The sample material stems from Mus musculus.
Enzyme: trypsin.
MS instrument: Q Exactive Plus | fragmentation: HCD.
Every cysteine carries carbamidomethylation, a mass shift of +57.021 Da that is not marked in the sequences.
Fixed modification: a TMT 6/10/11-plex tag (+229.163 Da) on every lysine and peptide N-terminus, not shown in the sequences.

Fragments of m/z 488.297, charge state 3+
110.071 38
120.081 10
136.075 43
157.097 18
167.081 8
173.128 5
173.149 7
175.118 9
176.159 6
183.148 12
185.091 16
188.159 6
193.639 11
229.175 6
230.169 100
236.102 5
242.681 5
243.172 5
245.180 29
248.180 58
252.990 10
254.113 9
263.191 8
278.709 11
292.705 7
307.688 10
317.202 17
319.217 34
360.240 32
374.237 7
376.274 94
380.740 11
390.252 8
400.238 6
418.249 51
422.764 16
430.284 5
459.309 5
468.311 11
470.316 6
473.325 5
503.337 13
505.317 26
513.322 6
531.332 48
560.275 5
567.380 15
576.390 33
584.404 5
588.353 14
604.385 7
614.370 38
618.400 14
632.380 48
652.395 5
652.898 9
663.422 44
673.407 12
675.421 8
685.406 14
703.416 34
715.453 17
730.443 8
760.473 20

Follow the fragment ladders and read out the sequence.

The 3+ precursor ion, m/z 488.297, has neutral mass 1461.869 Da.

Reading the y ions from the C-terminus, with water plus a proton (19.018) as the start:
y1 376.274: +357.256 = K(+229.16)
y3 576.390: +200.116 = a gap (could be L/I + S, or T + V, in either order)
y4 663.422: +87.032 = S
y5 760.473: +97.051 = P
Step from the final y ion to the whole peptide (MH+): 702.40 = a gap that this step does not resolve

In the b series, reading runs from the N-terminus and begins at a proton (1.007):
b1 317.202: +316.195 = S with the terminal +229.16
b2 418.249: +101.047 = T
b3 531.332: +113.083 = L/I
b4 632.380: +101.048 = T
b5 703.416: +71.036 = A

Partial sequence: STLTAPS{200.116}K. Leu and Ile weigh the same, so both are written L.

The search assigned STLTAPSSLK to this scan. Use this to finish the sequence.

200.116 Da is SL, whose residues add up to 200.116.
Whole peptide: calculated 1461.881 Da, measured 1461.869.

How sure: almost certain, 99%
Peak annotations: cleaved tag at 230.169, y1 at 376.274, b2 at 418.249, b4 at 632.380, b3 at 531.332, y4 at 663.422, b4-H2O at 614.370, b5 at 703.416, y3 at 576.390, y2(2+) at 245.180, y5 at 760.473, PS-CO internal at 157.097, b1 at 317.202, PS internal at 185.091, b5-H2O at 685.406, a3 at 503.337, y5(2+) at 380.740, PS-H2O internal at 167.081, a5 at 675.421, a2 at 390.252, a4 at 604.385, b2-H2O at 400.238, b3-H2O at 513.322